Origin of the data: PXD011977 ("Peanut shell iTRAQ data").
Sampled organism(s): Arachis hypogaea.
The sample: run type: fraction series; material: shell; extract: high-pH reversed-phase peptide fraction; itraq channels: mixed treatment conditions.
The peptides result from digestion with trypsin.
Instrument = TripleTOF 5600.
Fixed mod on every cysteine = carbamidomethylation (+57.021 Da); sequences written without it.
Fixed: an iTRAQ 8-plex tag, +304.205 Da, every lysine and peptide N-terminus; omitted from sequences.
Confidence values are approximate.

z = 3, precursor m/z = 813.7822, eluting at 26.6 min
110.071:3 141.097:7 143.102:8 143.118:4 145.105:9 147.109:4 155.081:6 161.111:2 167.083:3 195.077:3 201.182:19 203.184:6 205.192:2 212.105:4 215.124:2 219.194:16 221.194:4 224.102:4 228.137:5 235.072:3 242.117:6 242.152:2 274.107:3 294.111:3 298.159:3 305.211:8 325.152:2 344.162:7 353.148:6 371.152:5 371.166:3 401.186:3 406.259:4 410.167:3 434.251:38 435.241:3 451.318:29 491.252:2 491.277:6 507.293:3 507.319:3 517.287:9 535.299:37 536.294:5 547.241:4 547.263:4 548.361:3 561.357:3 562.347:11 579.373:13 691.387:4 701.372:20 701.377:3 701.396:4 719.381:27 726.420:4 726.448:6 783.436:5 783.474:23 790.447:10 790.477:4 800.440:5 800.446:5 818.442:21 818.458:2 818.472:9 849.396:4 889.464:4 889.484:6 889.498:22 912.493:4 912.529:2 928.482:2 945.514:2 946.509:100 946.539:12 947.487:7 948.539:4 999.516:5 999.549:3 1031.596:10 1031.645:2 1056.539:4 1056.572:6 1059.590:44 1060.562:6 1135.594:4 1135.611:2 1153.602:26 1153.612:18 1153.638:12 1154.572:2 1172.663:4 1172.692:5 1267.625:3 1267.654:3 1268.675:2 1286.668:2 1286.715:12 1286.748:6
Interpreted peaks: 451.318: y1 +K, 579.373: y2 +Q, 726.448: y3 +F, 783.474: y4 +G, 912.493: y5 +E, 999.549: y6 +S, 1056.572: y7 +G, 1153.612: y8 +P, 1267.654: y9 +N, 434.251: b1 +E, 535.299: b2 +T, 719.381: b4 +PS, 818.458: b5 +V, 889.498: b6 +A, 946.509: b7 +G, 1059.590: b8 +I, 1172.692: b9 +I, 1286.715: b10 +N, 562.347: y2-NH3, 491.277: y6-H2O(2+), 1135.611: y8-H2O, 517.287: b2-H2O, 701.377: b4-H2O, 800.446: b5-H2O, 406.259: a1, 691.387: a4, 1031.596: a8, 155.081: internal-PG, 242.152: internal-AGI, 371.152: internal-PGSE, 305.211: intact tag
Candidate: ETPSVAGIINPGSEGFQK (99%)
Formula: C94[13C]14H175N27[15N]2O34
Intensity explained: 55%
Bonds covered: 16 of 17
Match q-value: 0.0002